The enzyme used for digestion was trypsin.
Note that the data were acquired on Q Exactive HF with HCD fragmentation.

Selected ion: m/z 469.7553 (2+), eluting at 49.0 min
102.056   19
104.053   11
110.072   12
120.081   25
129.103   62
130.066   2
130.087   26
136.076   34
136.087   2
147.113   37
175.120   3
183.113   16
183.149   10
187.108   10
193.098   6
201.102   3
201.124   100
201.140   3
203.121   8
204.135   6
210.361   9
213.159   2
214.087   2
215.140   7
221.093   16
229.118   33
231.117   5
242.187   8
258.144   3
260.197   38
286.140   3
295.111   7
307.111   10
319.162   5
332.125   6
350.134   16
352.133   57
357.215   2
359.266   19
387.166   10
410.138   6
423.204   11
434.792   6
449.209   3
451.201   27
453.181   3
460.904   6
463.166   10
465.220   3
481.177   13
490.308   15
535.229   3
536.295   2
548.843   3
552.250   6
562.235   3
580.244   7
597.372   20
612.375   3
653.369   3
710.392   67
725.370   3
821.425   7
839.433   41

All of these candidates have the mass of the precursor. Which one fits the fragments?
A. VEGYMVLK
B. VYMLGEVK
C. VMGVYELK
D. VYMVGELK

A
Series b and y, matched ions: 10 for A, 2 for B, 4 for C and 3 for D.

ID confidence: confident, 99%
Peak annotations: 102.056 (E immonium); 104.053 (M immonium); 129.103 (y1-H2O); 130.087 (y1-NH3); 136.076 (Y immonium); 147.113 (y1); 193.098 (GY-CO internal); 201.124 (a2); 203.121 (MV-CO internal); 213.159 (VL internal); 221.093 (GY internal); 229.118 (b2); 231.117 (MV internal); 242.187 (y2-H2O); 258.144 (a3); 260.197 (y2); 286.140 (b3); 295.111 (YM internal); 332.125 (EGY-H2O internal); 350.134 (EGY internal); 352.133 (GYM internal); 359.266 (y3); 451.201 (GYMV internal); 481.177 (EGYM internal); 490.308 (y4); 552.250 (a5); 562.235 (b5-H2O); 580.244 (b5); 653.369 (y5); 710.392 (y6); 821.425 (y7-H2O); 839.433 (y7)